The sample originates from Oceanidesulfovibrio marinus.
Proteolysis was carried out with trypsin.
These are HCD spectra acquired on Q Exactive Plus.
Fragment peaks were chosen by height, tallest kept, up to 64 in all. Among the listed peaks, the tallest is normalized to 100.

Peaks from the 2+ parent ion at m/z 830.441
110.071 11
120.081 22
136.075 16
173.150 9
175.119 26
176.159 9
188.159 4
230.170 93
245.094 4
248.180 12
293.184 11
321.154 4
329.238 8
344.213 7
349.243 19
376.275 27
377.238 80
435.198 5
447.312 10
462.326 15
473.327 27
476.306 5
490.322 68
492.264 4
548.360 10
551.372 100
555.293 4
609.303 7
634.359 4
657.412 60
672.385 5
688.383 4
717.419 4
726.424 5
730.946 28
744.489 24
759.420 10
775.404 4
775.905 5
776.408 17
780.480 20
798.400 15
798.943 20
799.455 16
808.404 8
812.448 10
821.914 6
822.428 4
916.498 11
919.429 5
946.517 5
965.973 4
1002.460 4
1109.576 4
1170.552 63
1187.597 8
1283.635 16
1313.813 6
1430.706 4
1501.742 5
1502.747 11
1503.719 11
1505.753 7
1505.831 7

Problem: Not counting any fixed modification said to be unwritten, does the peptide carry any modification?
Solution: Affirmative: a TMT 6/10/11-plex tag on the N-terminus.

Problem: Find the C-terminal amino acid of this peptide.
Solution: R, arginine.

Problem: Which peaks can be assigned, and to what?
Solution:
120.081 → immonium F
136.075 → immonium Y
175.119 → y1
230.170 → whole tag
321.154 → y2-NH3
349.243 → a1
377.238 → b1
435.198 → y3-NH3
462.326 → a2
490.322 → b2
946.517 → b7
1002.460 → y8
1109.576 → b8
1170.552 → y10
1283.635 → y11

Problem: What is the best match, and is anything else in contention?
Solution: [TMT6plex]-FLPASSNYVNYR
Confidence: near certain